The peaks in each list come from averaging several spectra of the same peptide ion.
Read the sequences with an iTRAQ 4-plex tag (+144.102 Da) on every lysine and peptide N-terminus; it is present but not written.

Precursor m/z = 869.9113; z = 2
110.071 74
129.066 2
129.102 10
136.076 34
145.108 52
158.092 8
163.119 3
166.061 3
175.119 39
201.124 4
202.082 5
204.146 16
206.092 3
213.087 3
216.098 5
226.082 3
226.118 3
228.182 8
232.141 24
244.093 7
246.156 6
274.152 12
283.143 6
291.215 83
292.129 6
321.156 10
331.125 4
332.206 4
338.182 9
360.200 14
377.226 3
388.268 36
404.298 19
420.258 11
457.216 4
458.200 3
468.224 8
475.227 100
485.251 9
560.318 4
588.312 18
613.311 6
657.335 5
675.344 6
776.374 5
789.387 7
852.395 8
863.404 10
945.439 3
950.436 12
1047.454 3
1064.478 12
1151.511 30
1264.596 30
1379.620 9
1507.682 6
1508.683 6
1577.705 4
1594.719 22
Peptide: SQDLSNSSYQFYR
Match probability: 99%
Lower-ranked matches: none
PTMs: only the fixed ones
Elemental formula: C73[13C]3H111N20[15N]O26
Theoretical neutral mass: 1737.8080 Da
Share of listed intensity explained: 62%
Bonds covered: 12 of 12
Order not fixed by the main ion series: none
Interpreted peaks:
ion	m/z
imm(Y)	136.076
whole tag	145.108
y1-NH3	158.092
y1	175.119
internal LS	201.124
internal SN	202.082
a1	204.146
internal QD-CO	216.098
b1	232.141
internal QD	244.093
internal YQ	292.129
y2-NH3	321.156
a2	332.206
y2	338.182
b2	360.200
b3-H2O	457.216
b3-NH3	458.200
y3-NH3	468.224
b3	475.227
y3	485.251
a4	560.318
b4	588.312
y4	613.311
b5-H2O	657.335
b5	675.344
y5	776.374
b6	789.387
y6	863.404
b8-H2O	945.439
y7	950.436
y8-NH3	1047.454
y8	1064.478
y9	1151.511
y10	1264.596
y11	1379.620
y12	1507.682
y12 M+1	1508.683

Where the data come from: Species sampled: Plasmodium falciparum. Tandem mass spectra were obtained by HCD.